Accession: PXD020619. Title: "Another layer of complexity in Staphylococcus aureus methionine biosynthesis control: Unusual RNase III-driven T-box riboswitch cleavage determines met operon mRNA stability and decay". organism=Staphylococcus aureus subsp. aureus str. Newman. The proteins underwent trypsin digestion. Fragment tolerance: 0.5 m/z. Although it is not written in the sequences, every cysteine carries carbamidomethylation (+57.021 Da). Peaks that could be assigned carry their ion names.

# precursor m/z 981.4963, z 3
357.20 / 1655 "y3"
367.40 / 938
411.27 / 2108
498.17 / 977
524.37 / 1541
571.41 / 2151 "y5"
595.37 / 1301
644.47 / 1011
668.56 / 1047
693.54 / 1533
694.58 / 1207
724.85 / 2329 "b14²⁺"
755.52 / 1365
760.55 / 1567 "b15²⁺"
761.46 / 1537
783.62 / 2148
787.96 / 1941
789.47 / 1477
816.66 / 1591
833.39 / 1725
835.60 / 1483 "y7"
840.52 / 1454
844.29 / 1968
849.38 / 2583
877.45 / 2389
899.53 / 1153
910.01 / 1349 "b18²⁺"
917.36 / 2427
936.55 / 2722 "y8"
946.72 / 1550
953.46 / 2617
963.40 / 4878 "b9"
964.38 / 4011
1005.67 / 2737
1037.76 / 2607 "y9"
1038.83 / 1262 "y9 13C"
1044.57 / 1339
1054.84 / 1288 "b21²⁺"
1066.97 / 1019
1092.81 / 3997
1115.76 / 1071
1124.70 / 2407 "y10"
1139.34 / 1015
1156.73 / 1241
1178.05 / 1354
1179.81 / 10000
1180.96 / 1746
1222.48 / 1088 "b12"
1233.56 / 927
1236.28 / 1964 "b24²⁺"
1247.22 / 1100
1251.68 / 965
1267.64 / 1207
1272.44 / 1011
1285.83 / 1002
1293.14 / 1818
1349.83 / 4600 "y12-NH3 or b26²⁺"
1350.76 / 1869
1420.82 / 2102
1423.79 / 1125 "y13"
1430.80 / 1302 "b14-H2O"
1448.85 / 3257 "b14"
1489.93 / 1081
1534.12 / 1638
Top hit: VACETTVTTGMALIAGEISTTTYVDIPK, probable
Modifications: only the fixed ones | Monoisotopic mass: 2941.4664 Da | Mass error: +0.2 ppm | Cleavages seen: 11 of 27 | From protein: S-adenosylmethionine synthase (metK, A6QHX0) | Location: 42-69 | Protein's organism: Staphylococcus aureus | Measured neutral mass: 2941.467 Da